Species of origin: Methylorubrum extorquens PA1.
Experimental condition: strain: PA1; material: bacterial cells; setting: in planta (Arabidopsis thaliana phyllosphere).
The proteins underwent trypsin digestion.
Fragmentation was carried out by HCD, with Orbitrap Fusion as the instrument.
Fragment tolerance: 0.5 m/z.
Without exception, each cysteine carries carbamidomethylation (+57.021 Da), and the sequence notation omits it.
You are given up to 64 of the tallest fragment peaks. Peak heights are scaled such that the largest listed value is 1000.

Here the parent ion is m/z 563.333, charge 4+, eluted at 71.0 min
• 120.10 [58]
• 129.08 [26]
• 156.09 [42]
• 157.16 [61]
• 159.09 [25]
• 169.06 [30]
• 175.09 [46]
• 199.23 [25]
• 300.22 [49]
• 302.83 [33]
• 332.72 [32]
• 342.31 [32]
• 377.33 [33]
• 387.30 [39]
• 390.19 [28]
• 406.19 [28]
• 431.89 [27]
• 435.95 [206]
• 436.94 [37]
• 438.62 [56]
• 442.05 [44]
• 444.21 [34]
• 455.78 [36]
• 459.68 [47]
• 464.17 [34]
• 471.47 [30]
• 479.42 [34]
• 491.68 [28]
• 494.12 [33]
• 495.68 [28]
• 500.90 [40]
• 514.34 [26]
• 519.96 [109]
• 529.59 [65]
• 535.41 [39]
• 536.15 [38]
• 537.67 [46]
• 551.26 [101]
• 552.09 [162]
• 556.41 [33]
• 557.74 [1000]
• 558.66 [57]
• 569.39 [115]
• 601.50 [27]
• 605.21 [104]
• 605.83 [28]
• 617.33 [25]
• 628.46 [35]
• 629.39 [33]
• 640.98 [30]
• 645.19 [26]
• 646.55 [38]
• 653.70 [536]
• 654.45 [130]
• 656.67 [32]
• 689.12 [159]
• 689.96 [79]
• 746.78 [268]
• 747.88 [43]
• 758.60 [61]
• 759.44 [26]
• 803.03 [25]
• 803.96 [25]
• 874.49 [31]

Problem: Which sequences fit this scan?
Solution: FGSIGLALDAPAVQLVARPAKR (prob. 99%)

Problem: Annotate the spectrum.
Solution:
- 175.09: y1+
- 435.95: y12+++
- 519.96: y9++
- 557.74: b12++
- 569.39: y10++
- 605.21: y11++
- 653.70: y12++
- 689.12: y13++
- 746.78: y14++
- 803.03: y15++
- 874.49: b9+

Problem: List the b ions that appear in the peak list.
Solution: b9 and b12.